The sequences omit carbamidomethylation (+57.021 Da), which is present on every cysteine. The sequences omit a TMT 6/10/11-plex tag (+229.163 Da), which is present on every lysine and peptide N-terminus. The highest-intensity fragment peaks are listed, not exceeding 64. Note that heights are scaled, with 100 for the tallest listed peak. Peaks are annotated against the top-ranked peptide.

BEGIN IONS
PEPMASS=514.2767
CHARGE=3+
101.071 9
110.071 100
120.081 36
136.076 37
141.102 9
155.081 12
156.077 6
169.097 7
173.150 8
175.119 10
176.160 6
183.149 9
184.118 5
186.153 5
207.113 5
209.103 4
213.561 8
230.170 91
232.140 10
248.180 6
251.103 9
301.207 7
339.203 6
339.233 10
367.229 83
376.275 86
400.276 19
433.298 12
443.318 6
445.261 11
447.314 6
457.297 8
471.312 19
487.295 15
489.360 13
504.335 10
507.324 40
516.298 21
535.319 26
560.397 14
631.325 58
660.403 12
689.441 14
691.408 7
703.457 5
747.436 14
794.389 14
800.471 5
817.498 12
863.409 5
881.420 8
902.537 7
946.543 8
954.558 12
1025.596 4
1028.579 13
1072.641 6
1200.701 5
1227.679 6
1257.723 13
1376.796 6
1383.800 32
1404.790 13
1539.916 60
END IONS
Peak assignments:
* 110.07 = imm. H
* 120.08 = imm. F
* 136.08 = imm. Y
* 230.17 = tag ion
* 301.21 = b1
* 376.28 = y1
* 445.26 = b3
* 516.30 = b4
* 631.33 = b5
* 660.40 = y3
* 747.44 = y4
* 794.39 = b6
* 863.41 = b7-H2O
* 881.42 = b7
Best match: ASGAN(+0.98)YSFHK [firm, 99%]
Bond coverage: 7 of 9
From protein: Drebrin-like protein (DBNL, Q9UJU6)
Species: Homo sapiens

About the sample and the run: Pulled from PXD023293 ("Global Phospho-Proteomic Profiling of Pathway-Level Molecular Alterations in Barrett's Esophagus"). Species of origin: Homo sapiens. Sample details: material: esophageal biopsy; multiplexed: Barrett's esophagus, paired adjacent normal and non-Barrett's control biopsies. Proteolytic enzyme: trypsin. Measurements were performed with Q Exactive HF-X as the instrument. Charge deconvolution was applied to those fragments whose charge was readable.